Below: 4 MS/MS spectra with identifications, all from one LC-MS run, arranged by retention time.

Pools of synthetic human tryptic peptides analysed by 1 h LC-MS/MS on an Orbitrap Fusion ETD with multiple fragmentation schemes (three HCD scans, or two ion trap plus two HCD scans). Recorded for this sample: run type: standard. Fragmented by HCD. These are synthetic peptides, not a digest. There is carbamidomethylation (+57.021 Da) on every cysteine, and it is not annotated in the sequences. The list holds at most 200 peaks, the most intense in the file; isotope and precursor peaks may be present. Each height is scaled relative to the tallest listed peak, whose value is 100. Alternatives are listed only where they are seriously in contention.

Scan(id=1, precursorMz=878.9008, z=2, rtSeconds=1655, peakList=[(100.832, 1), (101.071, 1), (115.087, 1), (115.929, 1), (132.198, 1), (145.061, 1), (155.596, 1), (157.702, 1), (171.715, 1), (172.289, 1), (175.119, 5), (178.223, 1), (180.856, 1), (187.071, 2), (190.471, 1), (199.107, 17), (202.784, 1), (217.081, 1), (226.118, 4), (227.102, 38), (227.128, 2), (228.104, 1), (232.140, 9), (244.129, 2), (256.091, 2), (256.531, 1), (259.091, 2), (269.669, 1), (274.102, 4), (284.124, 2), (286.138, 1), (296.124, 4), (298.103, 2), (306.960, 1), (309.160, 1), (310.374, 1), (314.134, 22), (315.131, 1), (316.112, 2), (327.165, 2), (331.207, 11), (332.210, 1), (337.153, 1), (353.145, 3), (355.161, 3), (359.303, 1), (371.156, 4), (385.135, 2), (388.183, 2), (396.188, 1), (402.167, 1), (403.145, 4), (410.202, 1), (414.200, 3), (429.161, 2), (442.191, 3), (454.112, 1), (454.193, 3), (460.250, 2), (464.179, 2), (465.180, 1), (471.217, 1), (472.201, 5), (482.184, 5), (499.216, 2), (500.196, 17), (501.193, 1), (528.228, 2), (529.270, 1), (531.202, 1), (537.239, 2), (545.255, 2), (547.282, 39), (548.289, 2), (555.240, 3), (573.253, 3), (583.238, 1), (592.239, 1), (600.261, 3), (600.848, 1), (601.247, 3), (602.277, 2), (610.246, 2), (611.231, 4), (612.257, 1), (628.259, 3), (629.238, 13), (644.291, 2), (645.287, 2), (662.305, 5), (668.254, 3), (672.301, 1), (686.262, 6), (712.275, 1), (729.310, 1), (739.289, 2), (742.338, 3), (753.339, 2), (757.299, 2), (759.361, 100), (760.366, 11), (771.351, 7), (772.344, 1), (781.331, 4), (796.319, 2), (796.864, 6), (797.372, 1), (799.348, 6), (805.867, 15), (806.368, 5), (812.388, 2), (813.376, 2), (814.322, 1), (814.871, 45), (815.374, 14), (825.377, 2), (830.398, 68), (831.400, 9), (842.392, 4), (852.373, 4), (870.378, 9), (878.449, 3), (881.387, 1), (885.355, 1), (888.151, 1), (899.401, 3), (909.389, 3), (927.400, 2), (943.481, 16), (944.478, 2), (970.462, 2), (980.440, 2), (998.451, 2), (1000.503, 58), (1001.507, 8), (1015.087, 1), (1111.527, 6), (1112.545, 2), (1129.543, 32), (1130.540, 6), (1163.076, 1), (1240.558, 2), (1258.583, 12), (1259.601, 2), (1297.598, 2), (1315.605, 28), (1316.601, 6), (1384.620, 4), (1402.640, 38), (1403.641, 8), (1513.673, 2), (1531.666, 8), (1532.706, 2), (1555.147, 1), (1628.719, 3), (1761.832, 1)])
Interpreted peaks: 175.119 -> y1 +R | 232.140 -> y2 +G | 331.207 -> y3 +V | 460.250 -> y4 +E | 547.282 -> y5 +S | 662.305 -> y6 +D | 759.361 -> y7 +P | 830.398 -> y8 +A | 943.481 -> y9 +L | 1000.503 -> y10 +G | 1129.543 -> y11 +E | 1258.583 -> y12 +E | 1315.605 -> y13 +G | 1402.640 -> y14 +S | 1628.719 -> y16 +PE | 814.871 -> y16(2+) | 226.118 -> b3 +GAP | 355.161 -> b4 +E | 442.191 -> b5 +S | 499.216 -> b6 +G | 628.259 -> b7 +E | 757.299 -> b8 +E | 814.322 -> b9 +G | 927.400 -> b10 +L | 529.270 -> y5-18 | 644.291 -> y6-18 | 742.338 -> y7-17 | 812.388 -> y8-18 | 813.376 -> y8-17 | 1111.527 -> y11-18 | 1297.598 -> y13-18 | 1384.620 -> y14-18 | 1513.673 -> y15-18 | 805.867 -> y16-18(2+) | 337.153 -> b4-18 | 610.246 -> b7-18 | 739.289 -> b8-18 | 909.389 -> b10-18 | 101.071 -> a2 | 327.165 -> a4 | 414.200 -> a5 | 471.217 -> a6 | 600.261 -> a7 | 870.378 -> parent-17(2+) | 145.061 -> internal-SG | 187.071 -> internal-GE | 199.107 -> internal-PE-28 | 217.081 -> internal-ES | 227.102 -> internal-PE | 256.091 -> internal-ESG-18 | 259.091 -> internal-EE | 274.102 -> internal-ESG | 284.124 -> internal-APD | 286.138 -> internal-EVG | 296.124 -> internal-PES-18 | 298.103 -> internal-GEE-18 | 314.134 -> internal-PES | 316.112 -> internal-GEE | 371.156 -> internal-PESG | 403.145 -> internal-ESGE | 429.161 -> internal-PDSE | 500.196 -> internal-PESGE | 528.228 -> internal-PDSEV | 629.238 -> internal-PESGEE | 228.104 -> internal-PE 13C | 332.210 -> y3 13C | 548.289 -> y5 13C | 760.366 -> y7 13C | 806.368 -> y16-18(2+) 13C | 815.374 -> y16(2+) 13C | 831.400 -> y8 13C | 944.478 -> y9 13C | 1001.507 -> y10 13C | 1130.540 -> y11 13C | 1316.601 -> y13 13C | 1403.641 -> y14 13C
Potential peptides:
  GAPESGEEGLAPDSEVGR | 99%
Bond coverage: 16 of 17

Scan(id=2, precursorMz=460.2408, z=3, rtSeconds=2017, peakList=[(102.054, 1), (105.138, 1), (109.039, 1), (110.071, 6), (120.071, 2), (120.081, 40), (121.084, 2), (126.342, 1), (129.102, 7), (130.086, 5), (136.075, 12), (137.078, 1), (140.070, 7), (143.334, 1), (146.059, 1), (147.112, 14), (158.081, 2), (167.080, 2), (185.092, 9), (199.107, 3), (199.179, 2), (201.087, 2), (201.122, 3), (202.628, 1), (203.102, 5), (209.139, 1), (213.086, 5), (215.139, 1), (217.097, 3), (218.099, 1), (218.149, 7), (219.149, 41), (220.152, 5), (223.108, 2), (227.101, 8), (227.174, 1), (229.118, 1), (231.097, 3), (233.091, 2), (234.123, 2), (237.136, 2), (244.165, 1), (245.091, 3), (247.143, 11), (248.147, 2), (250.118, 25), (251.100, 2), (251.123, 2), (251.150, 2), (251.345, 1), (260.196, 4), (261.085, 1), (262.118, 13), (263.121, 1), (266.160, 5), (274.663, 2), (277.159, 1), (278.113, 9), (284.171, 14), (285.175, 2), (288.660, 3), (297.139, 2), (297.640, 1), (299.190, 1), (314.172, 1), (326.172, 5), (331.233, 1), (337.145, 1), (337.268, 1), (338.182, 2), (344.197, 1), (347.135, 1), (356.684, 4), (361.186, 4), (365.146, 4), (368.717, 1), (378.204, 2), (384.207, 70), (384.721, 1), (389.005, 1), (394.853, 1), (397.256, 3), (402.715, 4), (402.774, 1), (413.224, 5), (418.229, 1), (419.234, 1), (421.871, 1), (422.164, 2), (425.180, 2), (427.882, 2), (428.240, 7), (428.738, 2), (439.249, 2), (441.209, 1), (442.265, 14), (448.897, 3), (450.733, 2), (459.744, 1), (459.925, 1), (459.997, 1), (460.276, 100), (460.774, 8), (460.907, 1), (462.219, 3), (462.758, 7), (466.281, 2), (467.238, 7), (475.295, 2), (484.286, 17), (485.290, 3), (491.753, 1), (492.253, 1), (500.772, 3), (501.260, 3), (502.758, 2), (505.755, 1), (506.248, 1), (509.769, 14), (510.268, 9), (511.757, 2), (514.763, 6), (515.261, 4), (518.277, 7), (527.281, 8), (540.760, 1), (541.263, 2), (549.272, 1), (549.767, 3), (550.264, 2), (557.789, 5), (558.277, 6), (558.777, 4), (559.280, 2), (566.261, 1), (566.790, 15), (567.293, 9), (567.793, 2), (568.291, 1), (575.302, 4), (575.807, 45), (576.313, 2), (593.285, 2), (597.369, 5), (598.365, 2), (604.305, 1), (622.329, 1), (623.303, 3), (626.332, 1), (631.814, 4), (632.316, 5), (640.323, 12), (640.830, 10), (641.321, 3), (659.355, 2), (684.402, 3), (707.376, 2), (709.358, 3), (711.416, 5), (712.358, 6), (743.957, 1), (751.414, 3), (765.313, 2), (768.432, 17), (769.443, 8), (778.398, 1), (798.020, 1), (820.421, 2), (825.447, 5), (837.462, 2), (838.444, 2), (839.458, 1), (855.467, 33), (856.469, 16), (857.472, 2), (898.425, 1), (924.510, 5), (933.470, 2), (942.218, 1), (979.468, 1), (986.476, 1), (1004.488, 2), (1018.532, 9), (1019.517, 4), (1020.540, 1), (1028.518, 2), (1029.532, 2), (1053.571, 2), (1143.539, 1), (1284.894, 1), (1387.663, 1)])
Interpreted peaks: 147.112 -> y1 +K | 284.171 -> y2 +H | 397.256 -> y3 +I | 484.286 -> y4 +S | 597.369 -> y5 +L | 299.190 -> y5(2+) | 711.416 -> y6 +N | 768.432 -> y7 +G | 384.721 -> y7(2+) | 855.467 -> y8 +S | 428.240 -> y8(2+) | 1018.532 -> y9 +Y | 509.769 -> y9(2+) | 566.790 -> y10(2+) +N | 640.323 -> y11(2+) +F | 247.143 -> b2 +VF | 361.186 -> b3 +N | 129.102 -> y1-18 | 130.086 -> y1-17 | 266.160 -> y2-18 | 466.281 -> y4-18 | 751.414 -> y7-17 | 837.462 -> y8-18 | 838.444 -> y8-17 | 419.234 -> y8-18(2+) | 501.260 -> y9-17(2+) | 557.789 -> y10-18(2+) | 558.277 -> y10-17(2+) | 631.814 -> y11-17(2+) | 765.313 -> b7-17 | 219.149 -> a2 | 201.122 -> internal-LS | 223.108 -> internal-YS-28 | 233.091 -> internal-YS-18 | 234.123 -> internal-FN-28 | 250.118 -> internal-NY-28 | 251.100 -> internal-YS | 251.150 -> internal-IH | 262.118 -> internal-FN | 278.113 -> internal-NY | 338.182 -> internal-SIH | 347.135 -> internal-NYS-18 | 365.146 -> internal-NYS | 422.164 -> internal-NYSG | 425.180 -> internal-FNY | 110.071 -> immonium H | 120.081 -> immonium F | 136.075 -> immonium Y | 121.084 -> immonium F 13C | 137.078 -> immonium Y 13C | 220.152 -> a2 13C | 248.147 -> b2 13C | 251.123 -> internal-NY-28 13C | 263.121 -> internal-FN 13C | 285.175 -> y2 13C | 428.738 -> y8(2+) 13C | 485.290 -> y4 13C | 510.268 -> y9(2+) 13C | 558.777 -> y10-17(2+) 13C | 559.280 -> y10-17(2+) 13C2 | 567.293 -> y10(2+) 13C | 567.793 -> y10(2+) 13C2 | 568.291 -> y10(2+) 13C3 | 632.316 -> y11-17(2+) 13C | 640.830 -> y11(2+) 13C | 769.443 -> y7 13C | 856.469 -> y8 13C | 857.472 -> y8 13C2
Potential peptides:
  VFNYSGNLSIHK | 99%
Bond coverage: 11 of 11

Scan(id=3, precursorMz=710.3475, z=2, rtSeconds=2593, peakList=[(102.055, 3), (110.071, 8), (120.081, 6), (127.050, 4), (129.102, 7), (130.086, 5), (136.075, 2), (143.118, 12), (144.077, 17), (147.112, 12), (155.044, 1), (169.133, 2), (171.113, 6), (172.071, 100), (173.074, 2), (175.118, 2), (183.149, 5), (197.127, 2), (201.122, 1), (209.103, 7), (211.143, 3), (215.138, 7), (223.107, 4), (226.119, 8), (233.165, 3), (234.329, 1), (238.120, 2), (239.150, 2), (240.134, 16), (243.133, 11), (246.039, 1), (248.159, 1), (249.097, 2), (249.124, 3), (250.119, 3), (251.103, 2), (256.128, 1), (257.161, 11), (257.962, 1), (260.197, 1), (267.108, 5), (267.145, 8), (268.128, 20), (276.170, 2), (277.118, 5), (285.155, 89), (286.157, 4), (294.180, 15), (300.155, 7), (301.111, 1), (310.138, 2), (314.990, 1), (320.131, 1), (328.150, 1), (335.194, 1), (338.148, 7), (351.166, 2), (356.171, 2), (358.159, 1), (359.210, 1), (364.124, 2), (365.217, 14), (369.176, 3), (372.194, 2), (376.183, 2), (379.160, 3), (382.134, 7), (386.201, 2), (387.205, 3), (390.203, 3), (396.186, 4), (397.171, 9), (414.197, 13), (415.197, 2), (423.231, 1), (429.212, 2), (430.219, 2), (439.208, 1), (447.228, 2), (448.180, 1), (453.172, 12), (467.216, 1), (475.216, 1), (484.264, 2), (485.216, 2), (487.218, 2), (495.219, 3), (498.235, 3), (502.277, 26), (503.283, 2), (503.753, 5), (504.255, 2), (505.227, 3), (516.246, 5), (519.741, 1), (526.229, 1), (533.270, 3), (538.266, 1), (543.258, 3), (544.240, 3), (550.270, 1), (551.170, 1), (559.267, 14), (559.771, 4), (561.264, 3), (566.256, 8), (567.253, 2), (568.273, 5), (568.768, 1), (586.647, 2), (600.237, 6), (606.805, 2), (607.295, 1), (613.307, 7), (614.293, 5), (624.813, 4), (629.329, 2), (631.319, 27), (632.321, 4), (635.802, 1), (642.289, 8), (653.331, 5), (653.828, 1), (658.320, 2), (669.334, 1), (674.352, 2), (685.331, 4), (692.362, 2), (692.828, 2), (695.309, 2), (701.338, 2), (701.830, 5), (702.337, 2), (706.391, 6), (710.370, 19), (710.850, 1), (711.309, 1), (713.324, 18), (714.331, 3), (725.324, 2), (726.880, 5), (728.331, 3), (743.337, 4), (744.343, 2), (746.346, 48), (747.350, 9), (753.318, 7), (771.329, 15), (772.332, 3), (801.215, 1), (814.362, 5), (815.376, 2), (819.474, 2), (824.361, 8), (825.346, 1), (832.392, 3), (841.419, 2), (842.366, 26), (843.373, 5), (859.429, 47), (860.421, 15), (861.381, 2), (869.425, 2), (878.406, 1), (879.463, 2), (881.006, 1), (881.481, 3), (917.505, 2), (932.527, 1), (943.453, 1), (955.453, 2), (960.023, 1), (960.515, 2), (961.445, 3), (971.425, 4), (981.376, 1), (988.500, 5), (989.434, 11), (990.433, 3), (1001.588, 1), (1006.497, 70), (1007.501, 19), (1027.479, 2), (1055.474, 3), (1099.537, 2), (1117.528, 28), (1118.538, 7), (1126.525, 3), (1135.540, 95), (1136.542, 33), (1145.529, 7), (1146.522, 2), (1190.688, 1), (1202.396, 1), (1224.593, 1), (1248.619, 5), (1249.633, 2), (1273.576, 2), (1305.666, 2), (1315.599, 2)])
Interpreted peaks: 147.112 -> y1 +K | 294.180 -> y2 +F | 365.217 -> y3 +A | 502.277 -> y4 +H | 631.319 -> y5 +E | 746.346 -> y6 +D | 859.429 -> y7 +I | 430.219 -> y7(2+) | 1006.497 -> y8 +F | 503.753 -> y8(2+) | 1135.540 -> y9 +E | 568.273 -> y9(2+) | 1248.619 -> y10 +I | 624.813 -> y10(2+) | 653.331 -> y11(2+) +G | 172.071 -> b2 +NG | 285.155 -> b3 +I | 414.197 -> b4 +E | 561.264 -> b5 +F | 674.352 -> b6 +I | 1055.474 -> b9 +DEH | 1273.576 -> b11 +AF | 129.102 -> y1-18 | 130.086 -> y1-17 | 276.170 -> y2-18 | 484.264 -> y4-18 | 613.307 -> y5-18 | 614.293 -> y5-17 | 728.331 -> y6-18 | 841.419 -> y7-18 | 1117.528 -> y9-18 | 559.267 -> y9-18(2+) | 155.044 -> b2-17 | 267.145 -> b3-18 | 268.128 -> b3-17 | 396.186 -> b4-18 | 397.171 -> b4-17 | 543.258 -> b5-18 | 544.240 -> b5-17 | 144.077 -> a2 | 257.161 -> a3 | 386.201 -> a4 | 533.270 -> a5 | 1027.479 -> a9 | 701.338 -> parent-18(2+) | 701.830 -> parent-17(2+) | 143.118 -> internal-GI-28 | 171.113 -> internal-GI | 209.103 -> internal-HA | 215.138 -> internal-IE-28 | 243.133 -> internal-IE | 249.097 -> internal-EH-18 | 249.124 -> internal-EF-28 | 267.108 -> internal-EH | 277.118 -> internal-EF | 300.155 -> internal-GIE | 338.148 -> internal-EHA | 356.171 -> internal-HAF | 358.159 -> internal-IDE | 364.124 -> internal-DEH-18 | 372.194 -> internal-IEF-18 | 376.183 -> internal-FID | 382.134 -> internal-DEH | 390.203 -> internal-IEF | 453.172 -> internal-DEHA | 485.216 -> internal-EHAF | 495.219 -> internal-IDEH | 503.283 -> internal-IEFI | 505.227 -> internal-EFID | 102.055 -> immonium E | 110.071 -> immonium H | 120.081 -> immonium F | 173.074 -> b2 13C | 286.157 -> b3 13C | 415.197 -> b4 13C | 504.255 -> y8(2+) 13C | 559.771 -> y9-18(2+) 13C | 632.321 -> y5 13C | 653.828 -> y11(2+) 13C | 702.337 -> parent-17(2+) 13C | 747.350 -> y6 13C | 1007.501 -> y8 13C | 1118.538 -> y9-18 13C | 1136.542 -> y9 13C | 1249.633 -> y10 13C
Potential peptides:
  NGIEFIDEHAFK | 99%
Bond coverage: 11 of 11

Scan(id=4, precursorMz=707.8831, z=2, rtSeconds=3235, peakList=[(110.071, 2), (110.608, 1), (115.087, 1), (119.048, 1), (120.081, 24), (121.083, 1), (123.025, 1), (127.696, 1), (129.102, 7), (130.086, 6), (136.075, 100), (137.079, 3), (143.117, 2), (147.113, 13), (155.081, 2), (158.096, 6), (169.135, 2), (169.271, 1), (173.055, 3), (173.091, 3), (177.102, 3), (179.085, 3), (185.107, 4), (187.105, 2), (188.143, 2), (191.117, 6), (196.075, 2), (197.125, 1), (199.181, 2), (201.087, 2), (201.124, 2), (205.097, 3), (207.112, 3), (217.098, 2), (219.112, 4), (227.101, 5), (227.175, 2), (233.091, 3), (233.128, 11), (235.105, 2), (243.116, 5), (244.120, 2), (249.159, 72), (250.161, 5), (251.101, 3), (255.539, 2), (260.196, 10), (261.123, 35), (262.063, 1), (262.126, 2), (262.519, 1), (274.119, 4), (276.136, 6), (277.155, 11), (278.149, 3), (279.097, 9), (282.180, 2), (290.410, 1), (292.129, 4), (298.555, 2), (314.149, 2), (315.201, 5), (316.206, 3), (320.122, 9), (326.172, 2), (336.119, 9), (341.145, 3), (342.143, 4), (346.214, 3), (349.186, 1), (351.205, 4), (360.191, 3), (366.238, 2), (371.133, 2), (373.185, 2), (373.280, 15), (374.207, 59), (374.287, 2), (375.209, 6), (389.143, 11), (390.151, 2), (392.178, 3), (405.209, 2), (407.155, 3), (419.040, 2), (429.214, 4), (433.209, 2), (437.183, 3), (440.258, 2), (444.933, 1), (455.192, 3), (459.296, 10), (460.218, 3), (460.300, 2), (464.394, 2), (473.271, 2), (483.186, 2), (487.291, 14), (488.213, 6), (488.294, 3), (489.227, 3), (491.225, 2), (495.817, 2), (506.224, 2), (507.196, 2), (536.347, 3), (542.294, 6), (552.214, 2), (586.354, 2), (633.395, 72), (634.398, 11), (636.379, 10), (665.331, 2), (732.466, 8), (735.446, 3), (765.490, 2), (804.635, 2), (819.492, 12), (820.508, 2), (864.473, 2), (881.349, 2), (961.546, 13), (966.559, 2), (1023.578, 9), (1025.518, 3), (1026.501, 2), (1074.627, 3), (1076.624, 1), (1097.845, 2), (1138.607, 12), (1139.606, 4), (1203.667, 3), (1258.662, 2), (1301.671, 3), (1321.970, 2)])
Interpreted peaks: 147.113 -> y1 +K | 260.196 -> y2 +I | 373.280 -> y3 +L | 536.347 -> y4 +Y | 633.395 -> y5 +P | 732.466 -> y6 +V | 819.492 -> y7 +S | 966.559 -> y8 +F | 1023.578 -> y9 +G | 1138.607 -> y10 +D | 1301.671 -> y11 +Y | 277.155 -> b2 +LY | 392.178 -> b3 +D | 129.102 -> y1-18 | 130.086 -> y1-17 | 249.159 -> a2 | 173.055 -> internal-DG | 177.102 -> internal-GF-28 | 187.105 -> internal-SV | 199.181 -> internal-LI-28 | 205.097 -> internal-GF | 207.112 -> internal-FS-28 | 217.098 -> internal-FS-18 | 227.175 -> internal-LI | 233.128 -> internal-PY-28 | 235.105 -> internal-FS | 251.101 -> internal-YD-28 | 261.123 -> internal-PY | 274.119 -> internal-GFS-18 | 279.097 -> internal-YD | 292.129 -> internal-GFS | 320.122 -> internal-DGF | 336.119 -> internal-YDG | 360.191 -> internal-VPY | 374.207 -> internal-PYL | 407.155 -> internal-DGFS | 473.271 -> internal-VPYL | 483.186 -> internal-YDGF | 487.291 -> internal-PYLI | 120.081 -> immonium F | 136.075 -> immonium Y | 121.083 -> immonium F 13C | 137.079 -> immonium Y 13C | 250.161 -> a2 13C | 262.126 -> internal-PY 13C | 374.287 -> y3 13C | 375.209 -> internal-PYL 13C | 488.294 -> internal-PYLI 13C | 634.398 -> y5 13C | 1139.606 -> y10 13C
Potential peptides:
  LYDGFSVPYLIK | 99%
Bond coverage: 11 of 11